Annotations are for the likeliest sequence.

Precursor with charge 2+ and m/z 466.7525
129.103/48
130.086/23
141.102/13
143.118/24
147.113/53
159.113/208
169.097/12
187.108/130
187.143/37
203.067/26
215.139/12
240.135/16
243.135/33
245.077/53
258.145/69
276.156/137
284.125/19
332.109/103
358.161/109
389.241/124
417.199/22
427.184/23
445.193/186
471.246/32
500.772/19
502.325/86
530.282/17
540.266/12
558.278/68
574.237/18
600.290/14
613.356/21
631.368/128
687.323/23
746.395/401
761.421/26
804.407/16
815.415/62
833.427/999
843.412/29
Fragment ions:
y1 +K	147.11
y2 +E	276.16
y3 +I	389.24
y4 +L	502.33
y5 +E	631.37
y6 +D	746.40
y7 +S	833.43
b2 +VS	187.11
y1-H2O	129.10
y1-NH3	130.09
y2-H2O	258.15
y5-H2O	613.36
y7-H2O	815.42
b2-H2O	169.10
b3-H2O	284.13
a2	159.11
internal SD	203.07
internal EL-CO	215.14
internal EL	243.14
internal DE	245.08
internal SDE	332.11
internal DEL	358.16
internal SDEL	445.19
internal DELI	471.25
Peptide candidates:
1. VSDELIEK (secure, 99%)
Modified residues: none
Elemental formula: C40H69N9O16
Precursor error: +4.5 ppm
Share of listed intensity explained: 89%
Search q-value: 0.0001
Source protein: A-type ATP synthase subunit B (atpB, Q6LYE6)
Protein positions: 450-457
Neutral mass: 931.490 Da

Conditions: The study's record names Nitratidesulfovibrio vulgaris str. Hildenborough and Methanococcus maripaludis S2. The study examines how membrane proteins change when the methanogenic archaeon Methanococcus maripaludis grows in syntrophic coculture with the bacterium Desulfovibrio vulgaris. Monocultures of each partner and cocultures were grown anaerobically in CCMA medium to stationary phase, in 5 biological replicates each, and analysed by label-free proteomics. Sample conditions: treatment: monoculture; material: whole cells; medium: CCMA medium, anaerobic, 37 °C; time: stationary phase. Protein cleavage by trypsin. Instrument and fragmentation method: Orbitrap Exploris 480, HCD.